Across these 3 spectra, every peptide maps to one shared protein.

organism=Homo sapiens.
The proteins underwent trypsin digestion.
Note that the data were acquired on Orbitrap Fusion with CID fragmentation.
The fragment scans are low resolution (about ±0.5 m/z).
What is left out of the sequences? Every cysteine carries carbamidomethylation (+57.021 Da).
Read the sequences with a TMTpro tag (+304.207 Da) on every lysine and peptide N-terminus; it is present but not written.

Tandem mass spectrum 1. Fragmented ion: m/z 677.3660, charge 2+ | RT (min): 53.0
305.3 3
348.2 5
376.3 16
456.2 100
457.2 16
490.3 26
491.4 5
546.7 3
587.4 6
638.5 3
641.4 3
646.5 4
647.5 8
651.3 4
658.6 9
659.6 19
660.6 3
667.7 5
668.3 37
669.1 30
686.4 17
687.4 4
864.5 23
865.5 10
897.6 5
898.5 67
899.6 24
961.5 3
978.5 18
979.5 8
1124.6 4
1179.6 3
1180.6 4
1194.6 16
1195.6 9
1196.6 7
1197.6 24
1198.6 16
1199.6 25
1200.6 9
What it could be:
#1 ANPVPDGHSR: 0.99
Assignments: y4 (456.2) | y8 (864.5) | y9 (978.5) | b1 (376.3) | b2 (490.3) | b3 (587.4) | b4 (686.4) | b6 (898.5) | b9 (1179.6) | y6-NH3 (651.3) | y9-NH3 (961.5) | a1 (348.2) | a4 (658.6) | y4 M+1 (457.2) | b2 M+1 (491.4) | b4 M+1 (687.4) | y8 M+1 (865.5) | b6 M+1 (899.6) | y9 M+1 (979.5)

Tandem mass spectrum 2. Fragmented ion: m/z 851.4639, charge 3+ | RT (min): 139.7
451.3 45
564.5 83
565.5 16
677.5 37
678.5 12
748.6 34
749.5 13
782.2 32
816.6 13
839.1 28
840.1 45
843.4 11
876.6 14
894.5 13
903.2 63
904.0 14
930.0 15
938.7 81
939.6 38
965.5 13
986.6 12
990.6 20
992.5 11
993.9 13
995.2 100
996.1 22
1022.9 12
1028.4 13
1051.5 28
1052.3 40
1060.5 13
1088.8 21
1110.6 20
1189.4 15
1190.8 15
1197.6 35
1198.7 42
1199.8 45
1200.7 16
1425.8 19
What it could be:
#1 WGTFSNLWEHNQAIIK: 0.99
Assignments: y1 (451.3) | y2 (564.5) | y3 (677.5) | y4 (748.6) | y5 (876.6) | y6 (990.6) | b7 (1110.6) | b10^2 (782.2) | b11^2 (839.1) | b12^2 (903.2) | b13^2 (938.7) | b14^2 (995.2) | b15^2 (1051.5) | b9 or y9-NH3 (1425.8) | y2 M+1 (565.5) | y3 M+1 (678.5) | y4 M+1 (749.5)

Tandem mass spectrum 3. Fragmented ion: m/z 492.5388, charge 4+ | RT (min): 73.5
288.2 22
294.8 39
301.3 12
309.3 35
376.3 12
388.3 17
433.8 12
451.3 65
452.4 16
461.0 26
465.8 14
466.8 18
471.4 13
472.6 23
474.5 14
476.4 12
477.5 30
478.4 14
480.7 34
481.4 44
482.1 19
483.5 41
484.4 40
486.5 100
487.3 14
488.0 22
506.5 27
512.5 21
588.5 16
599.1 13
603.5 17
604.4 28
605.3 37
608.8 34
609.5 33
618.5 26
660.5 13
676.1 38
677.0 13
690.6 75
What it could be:
#1 RRDEELIYHK: 0.90
Assignments: y1 (451.3) | y2 (588.5) | y2^2 (294.8) | y3^2 (376.3) | y7^2 (618.5) | y8^2 (676.1) | b2^2 (309.3) | b7^2 (608.8) | b8^2 (690.6) | y1 M+1 (452.4)

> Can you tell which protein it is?
Endothelin-converting enzyme 1 (ECE1, P42892).

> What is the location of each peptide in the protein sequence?
ANPVPDGHSR (136-145), WGTFSNLWEHNQAIIK (146-161), RRDEELIYHK (324-333).

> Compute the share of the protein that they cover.
The protein has 770 residues and they cover 36 of them (5%).